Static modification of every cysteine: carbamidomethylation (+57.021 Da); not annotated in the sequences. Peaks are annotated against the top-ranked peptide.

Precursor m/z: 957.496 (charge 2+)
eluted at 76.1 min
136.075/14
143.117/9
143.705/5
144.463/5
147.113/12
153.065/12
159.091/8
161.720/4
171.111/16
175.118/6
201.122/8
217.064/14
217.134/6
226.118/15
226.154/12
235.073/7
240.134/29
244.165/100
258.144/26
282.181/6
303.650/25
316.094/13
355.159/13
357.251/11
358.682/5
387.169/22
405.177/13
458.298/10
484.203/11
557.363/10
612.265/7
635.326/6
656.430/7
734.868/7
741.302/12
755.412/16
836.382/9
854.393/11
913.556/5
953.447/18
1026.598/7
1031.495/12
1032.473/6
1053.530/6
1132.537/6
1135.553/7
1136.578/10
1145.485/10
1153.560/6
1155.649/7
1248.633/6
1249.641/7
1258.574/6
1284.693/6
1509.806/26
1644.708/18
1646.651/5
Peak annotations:
147.113 → y1 +K
244.165 → y2 +P
357.251 → y3 +I
458.298 → y4 +T
557.363 → y5 +V
656.430 → y6 +V
1155.649 → y10
1284.693 → y11 +E
1509.806 → y13 +PQ
755.412 → y13^2+
171.111 → b2 +VA
258.144 → b3 +S
405.177 → b4 +M(+15.99)
1145.485 → b10
1258.574 → b11 +L
226.154 → y2-18
240.134 → b3-18
387.169 → b4-18
143.117 → a2
201.122 → internal VT
217.064 → internal SM(+15.99)-18
226.118 → internal PQ
235.073 → internal SM(+15.99)
355.159 → internal PQE
484.203 → internal PQEE
741.302 → internal PQEEQE
Proposed sequence: VASM(+15.99)PQEEQELVVTIPK
Reliability: confident
Alternative assignments: nothing close
Modifications: oxidation on M4
Elemental formula: C83H140N20O29S
Explained intensity: 61%
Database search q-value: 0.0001
Organism: Homo sapiens
Order taken from the database: V1-A2, P5-Q6, E8-E10

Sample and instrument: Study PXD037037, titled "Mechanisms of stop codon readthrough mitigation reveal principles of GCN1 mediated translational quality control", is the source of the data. The study's record names Caenorhabditis elegans and Homo sapiens. The enzyme used for digestion was trypsin. Spectra were recorded on Q Exactive HF using HCD fragmentation.